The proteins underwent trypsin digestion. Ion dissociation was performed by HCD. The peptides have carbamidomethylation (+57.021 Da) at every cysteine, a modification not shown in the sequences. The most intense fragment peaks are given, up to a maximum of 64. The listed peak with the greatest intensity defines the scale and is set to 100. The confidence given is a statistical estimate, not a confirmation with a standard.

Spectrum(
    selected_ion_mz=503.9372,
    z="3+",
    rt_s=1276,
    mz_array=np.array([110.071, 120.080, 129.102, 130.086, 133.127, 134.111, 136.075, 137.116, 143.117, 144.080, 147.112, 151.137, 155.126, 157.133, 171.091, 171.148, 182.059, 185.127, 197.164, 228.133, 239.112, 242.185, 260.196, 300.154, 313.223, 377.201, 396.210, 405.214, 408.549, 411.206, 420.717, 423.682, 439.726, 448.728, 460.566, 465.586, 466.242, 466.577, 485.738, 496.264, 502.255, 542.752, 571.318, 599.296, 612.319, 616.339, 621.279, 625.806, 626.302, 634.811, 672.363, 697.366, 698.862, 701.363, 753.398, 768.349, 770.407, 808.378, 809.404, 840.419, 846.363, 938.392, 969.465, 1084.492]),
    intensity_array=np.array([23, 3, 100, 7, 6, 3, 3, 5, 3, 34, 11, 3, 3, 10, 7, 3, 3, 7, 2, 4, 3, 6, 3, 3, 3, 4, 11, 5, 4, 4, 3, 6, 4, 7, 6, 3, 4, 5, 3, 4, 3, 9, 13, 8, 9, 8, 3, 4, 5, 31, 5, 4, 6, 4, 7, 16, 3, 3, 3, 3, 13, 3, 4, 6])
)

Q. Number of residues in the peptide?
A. It contains 13 residues.

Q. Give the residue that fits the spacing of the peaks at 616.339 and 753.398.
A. The separation is 137.059, consistent with histidine (H) at residue mass 137.059.

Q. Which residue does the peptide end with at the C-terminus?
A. K, that is, lysine.

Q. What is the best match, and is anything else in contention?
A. LKALDESHNQNLK
Probability correct: 0.99

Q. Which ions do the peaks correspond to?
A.
129.10,y_1-H2O
634.81,y_11²⁺
110.07,H immonium
147.11,y_1
542.75,y_9²⁺
616.34,y_5
599.30,y_10²⁺
130.09,y_1-NH3
753.40,y_6
242.19,b_2
698.86,y_12²⁺
1084.49,y_9
626.30,y_11-NH3²⁺
466.58,y_12³⁺ M+1
377.20,y_6²⁺
625.81,b_11²⁺
466.24,y_12³⁺
969.47,y_8
840.42,y_7
420.72,y_7²⁺
260.20,y_2
300.15,y_5-NH3²⁺
313.22,b_3